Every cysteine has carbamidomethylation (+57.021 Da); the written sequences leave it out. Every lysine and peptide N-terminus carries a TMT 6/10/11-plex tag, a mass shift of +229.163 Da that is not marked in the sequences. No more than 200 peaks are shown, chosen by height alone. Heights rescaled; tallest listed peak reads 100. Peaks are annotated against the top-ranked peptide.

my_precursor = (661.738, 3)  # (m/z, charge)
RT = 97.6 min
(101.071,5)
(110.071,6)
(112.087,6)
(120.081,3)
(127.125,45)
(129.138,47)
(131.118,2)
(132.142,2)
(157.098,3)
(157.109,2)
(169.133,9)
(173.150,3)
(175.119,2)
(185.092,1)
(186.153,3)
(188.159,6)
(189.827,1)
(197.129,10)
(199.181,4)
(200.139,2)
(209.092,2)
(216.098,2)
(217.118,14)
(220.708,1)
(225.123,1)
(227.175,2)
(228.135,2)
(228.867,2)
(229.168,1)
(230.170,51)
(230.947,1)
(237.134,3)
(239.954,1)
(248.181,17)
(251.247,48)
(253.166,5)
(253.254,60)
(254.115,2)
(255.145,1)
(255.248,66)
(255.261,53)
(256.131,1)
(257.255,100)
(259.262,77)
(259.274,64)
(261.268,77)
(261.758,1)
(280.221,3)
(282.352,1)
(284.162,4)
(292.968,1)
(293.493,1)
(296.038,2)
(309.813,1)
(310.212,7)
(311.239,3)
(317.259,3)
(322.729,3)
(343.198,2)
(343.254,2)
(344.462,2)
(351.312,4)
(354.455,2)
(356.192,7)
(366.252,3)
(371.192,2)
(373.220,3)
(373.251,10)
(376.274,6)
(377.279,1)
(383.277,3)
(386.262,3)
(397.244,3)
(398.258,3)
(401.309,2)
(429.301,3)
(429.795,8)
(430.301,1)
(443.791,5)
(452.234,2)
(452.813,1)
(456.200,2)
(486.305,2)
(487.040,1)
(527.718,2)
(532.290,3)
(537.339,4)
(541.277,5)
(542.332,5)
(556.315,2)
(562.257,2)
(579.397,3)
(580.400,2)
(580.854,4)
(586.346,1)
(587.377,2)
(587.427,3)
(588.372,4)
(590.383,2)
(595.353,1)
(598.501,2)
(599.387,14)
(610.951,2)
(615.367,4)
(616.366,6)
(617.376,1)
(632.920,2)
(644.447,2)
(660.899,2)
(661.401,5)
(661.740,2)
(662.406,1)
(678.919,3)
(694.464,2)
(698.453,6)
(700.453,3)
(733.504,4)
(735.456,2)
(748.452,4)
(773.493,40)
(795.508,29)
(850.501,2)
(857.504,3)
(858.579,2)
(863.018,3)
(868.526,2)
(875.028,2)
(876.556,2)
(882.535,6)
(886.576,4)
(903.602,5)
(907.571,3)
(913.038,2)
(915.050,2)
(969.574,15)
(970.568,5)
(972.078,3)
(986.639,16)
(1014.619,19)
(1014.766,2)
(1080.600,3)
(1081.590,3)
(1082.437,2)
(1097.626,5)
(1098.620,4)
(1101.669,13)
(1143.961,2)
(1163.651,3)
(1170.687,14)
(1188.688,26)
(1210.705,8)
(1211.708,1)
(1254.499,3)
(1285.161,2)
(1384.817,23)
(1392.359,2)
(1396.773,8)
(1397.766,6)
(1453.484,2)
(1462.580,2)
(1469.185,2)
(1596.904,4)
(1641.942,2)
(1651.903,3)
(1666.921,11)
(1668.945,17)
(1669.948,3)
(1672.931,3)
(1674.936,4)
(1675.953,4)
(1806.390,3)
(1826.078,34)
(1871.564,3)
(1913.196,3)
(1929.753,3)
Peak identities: 217.12 = y2, 373.22 = y3, 486.31 = y4, 599.39 = y5, 698.45 = y6, 795.51 = y7, 398.26 = y7++, 882.54 = y8, 969.57 = y9, 1097.63 = y10, 1210.71 = y11, 1396.77 = y13, 587.43 = b1, 644.45 = b2, 322.73 = b2++, 773.49 = b3, 886.58 = b4, 443.79 = b4++, 1014.62 = b5, 1101.67 = b6, 1188.69 = b7, 1384.82 = b9, 356.19 = y3-NH3, 1080.60 = y10-NH3, 542.33 = b6-H2O++, 1170.69 = b7-H2O, 586.35 = b7-NH3++, 875.03 = b12-H2O++, 858.58 = a4, 986.64 = a5, 661.74 = p+++, 284.16 = internal SPV, 310.21 = internal PVL, 371.19 = internal ELQ, 383.28 = internal LIR, 397.24 = internal SPVL, 579.40 = internal PVLIR, 101.07 = imm. Q, 112.09 = imm. R-NH3, 230.17 = whole tag, 127.13 = tag reporter, 129.14 = tag reporter, 580.40 = internal PVLIR isotope, 1098.62 = y10 isotope, 1211.71 = y11 isotope, 1397.77 = y13 isotope
Interpretation: KGELQSSPVLIRPT (prob. 99%)
Elemental formula: C83[13C]8H157N21[15N]2O25; Intensity explained: 34%; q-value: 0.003

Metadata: Organism of origin: Mytilus galloprovincialis. Conditions of this sample: material: oocytes; multiplexed conditions: seawater control, DMSO 1.5 M, ethylene glycol 1.5 M, each cryoprotectant with flash freezing or monitored slow freezing; fraction: 7. The digesting enzyme was trypsin. Mass spectrometer used: LTQ Orbitrap Elite.